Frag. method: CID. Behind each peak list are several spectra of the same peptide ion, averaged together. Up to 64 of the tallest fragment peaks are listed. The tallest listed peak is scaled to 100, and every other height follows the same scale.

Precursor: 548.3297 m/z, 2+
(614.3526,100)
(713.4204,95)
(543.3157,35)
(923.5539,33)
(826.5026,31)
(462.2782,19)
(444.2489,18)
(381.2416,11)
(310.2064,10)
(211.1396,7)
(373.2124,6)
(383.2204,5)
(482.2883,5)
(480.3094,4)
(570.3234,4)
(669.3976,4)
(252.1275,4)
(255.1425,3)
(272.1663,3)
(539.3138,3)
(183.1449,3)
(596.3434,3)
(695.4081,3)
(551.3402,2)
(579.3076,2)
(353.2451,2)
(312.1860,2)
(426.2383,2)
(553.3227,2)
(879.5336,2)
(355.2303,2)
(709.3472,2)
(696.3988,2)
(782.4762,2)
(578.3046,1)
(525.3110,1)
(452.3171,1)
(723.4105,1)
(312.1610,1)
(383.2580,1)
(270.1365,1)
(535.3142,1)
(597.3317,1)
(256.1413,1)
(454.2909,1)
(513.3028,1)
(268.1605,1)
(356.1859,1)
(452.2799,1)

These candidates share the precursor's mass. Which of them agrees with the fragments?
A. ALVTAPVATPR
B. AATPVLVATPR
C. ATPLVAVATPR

C. Matching b and y ions: 5 for A, 5 for B and 13 for C.

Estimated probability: 0.99
Matched peaks: y2 272.1663, y3 373.2124, y4 444.2489, y5 543.3157, y6 614.3526, y7 713.4204, y8 826.5026, y9 923.5539, y9++ 462.2782, b3 270.1365, b4 383.2204, b5 482.2883, b6 553.3227, y2-NH3 255.1425, y3-NH3 356.1859, y4-H2O 426.2383, y5-H2O 525.3110, y6-H2O 596.3434, y6-NH3 597.3317, y7-H2O 695.4081, y7-NH3 696.3988, b3-H2O 252.1275, b6-H2O 535.3142, a4 355.2303, a5 454.2909, p-H2O++ 539.3138, internal PL-CO 183.1449, internal PL 211.1396, internal PLV 310.2064, internal TPL 312.1860, internal PLVA 381.2416, internal LVAV 383.2580, internal PLVAV 480.3094, internal PLVAVA 551.3402, y2-NH3 isotope 256.1413